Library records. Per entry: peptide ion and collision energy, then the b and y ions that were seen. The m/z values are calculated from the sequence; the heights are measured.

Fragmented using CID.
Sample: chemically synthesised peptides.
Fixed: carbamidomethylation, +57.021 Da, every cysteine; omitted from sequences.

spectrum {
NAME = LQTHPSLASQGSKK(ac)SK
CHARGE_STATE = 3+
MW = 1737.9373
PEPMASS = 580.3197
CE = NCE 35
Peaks
234.145  1 "y2"
242.150  9 "b2"
310.192  1 "y5^2"
338.703  2 "y6^2"
343.198  3 "b3"
402.732  4 "y7^2"
404.250  3 "y3"
424.735  3 "b8^2"
446.248  5 "y8^2"
468.251  4 "b9^2"
480.257  10 "b4"
481.767  2 "y9^2"
532.345  3 "y4"
538.309  2 "y10^2"
560.791  3 "b11^2"
619.377  2 "y5"
630.351  78 "y12^2"
664.341  1 "b6"
676.399  13 "y6"
698.881  20 "y13^2"
749.405  100 "y14^2"
753.407  2 "b14^2"
777.425  2 "b7"
796.923  7 "b15^2"
804.457  5 "y7"
813.434  5 "y15^2"
848.462  3 "b8"
891.489  3 "y8"
935.495  2 "b9"
1162.643  1 "y11"
1259.695  3 "y12"
}

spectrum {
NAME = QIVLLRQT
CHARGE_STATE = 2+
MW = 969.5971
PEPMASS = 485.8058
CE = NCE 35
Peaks
242.150  15 "b2"
248.124  4 "y2"
259.158  1 "y4^2"
315.700  7 "y5^2"
341.218  13 "b3"
362.247  5 "b6^2"
365.235  13 "y6^2"
404.225  100 "y3"
421.777  7 "y7^2"
426.277  73 "b7^2"
454.302  58 "b4"
517.309  54 "y4"
567.386  9 "b5"
630.393  38 "y5"
723.488  8 "b6"
729.462  53 "y6"
842.546  2 "y7"
851.546  10 "b7"
}

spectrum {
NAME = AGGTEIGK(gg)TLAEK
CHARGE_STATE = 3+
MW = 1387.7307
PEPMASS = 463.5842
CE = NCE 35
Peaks
147.113  2 "y1"
186.087  1 "b3"
276.155  4 "y2"
281.166  2 "y5^2"
287.135  1 "b4"
347.193  18 "y3"
402.235  8 "y6^2"
414.714  7 "b8^2"
416.178  4 "b5"
430.745  20 "y7^2"
487.287  14 "y8^2"
521.780  4 "b10^2"
529.262  6 "b6"
551.809  5 "y9^2"
561.324  20 "y5"
586.283  2 "b7"
602.333  11 "y10^2"
621.820  28 "b12^2"
630.843  73 "y11^2"
659.354  100 "y12^2"
803.462  1 "y6"
828.421  1 "b8"
860.484  3 "y7"
}

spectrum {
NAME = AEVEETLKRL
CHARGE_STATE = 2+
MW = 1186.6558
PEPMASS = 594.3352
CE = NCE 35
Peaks
201.087  19 "b2"
288.203  14 "y2"
300.155  7 "b3"
380.240  7 "y6^2"
416.298  14 "y3"
429.198  10 "b4"
444.761  14 "y7^2"
494.295  100 "y8^2"
528.788  25 "b9^2"
529.382  24 "y4"
558.241  2 "b5"
558.817  12 "y9^2"
630.430  29 "y5"
659.288  3 "b6"
759.472  35 "y6"
772.372  3 "b7"
888.515  32 "y7"
987.583  18 "y8"
}